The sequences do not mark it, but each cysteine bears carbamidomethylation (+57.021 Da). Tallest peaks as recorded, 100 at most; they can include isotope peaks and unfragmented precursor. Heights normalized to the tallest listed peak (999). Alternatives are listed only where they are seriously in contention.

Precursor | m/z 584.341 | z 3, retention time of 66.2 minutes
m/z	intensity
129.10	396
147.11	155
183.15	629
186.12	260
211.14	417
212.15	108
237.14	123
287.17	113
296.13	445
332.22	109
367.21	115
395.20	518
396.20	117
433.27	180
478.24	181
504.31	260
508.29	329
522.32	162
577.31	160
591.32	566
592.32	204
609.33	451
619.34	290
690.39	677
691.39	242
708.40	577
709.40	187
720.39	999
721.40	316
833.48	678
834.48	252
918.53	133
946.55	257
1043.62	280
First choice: TGHVITVPLITDATGKK
Probability correct: 99%
Modified residues: none
Chemical formula: C78H135N21O24
Calculated mass: 1749.9989 Da
Matched intensity: 91%
From protein: Tyrosine--tRNA ligase (tyrS, Q04I74)
Location: 213-229
Taxon: Streptococcus pneumoniae
Precursor neutral mass: 1750.001 Da
Peak labels:
- y7+, 720.39
- y8+, 833.48
- b7-H2O+, 690.39
- internal-PL-CO, 183.15
- b7+, 708.40
- b6-H2O+, 591.32
- b4+, 395.20
- b6+, 609.33
- b3+, 296.13
- internal-PL, 211.14
- y1-H2O+, 129.10
- b5+, 508.29
- y7+ 13C, 721.40
- y6+, 619.34
- y10+, 1043.62
- y5+, 504.31
- internal-GK, 186.12
- y9+, 946.55
- y8+ 13C, 834.48
- b7-H2O+ 13C, 691.39
- y4+, 433.27
- y10++, 522.32
- y1+, 147.11
- b9+, 918.53
- internal-HV, 237.14
- a4+, 367.21
- internal-TGK, 287.17
- y3+, 332.22

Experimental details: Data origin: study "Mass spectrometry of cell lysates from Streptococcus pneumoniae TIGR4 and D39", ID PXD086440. The study covers Streptococcus pneumoniae TIGR4 and Streptococcus pneumoniae D39. Experimental condition: strain: D39; genotype: wild type; material: cell lysate; extract: size-exclusion fractions 4-5, >10 kDa, SDS-PAGE band. Enzymatic digestion was performed using trypsin. The peptides were measured on Q Exactive HF.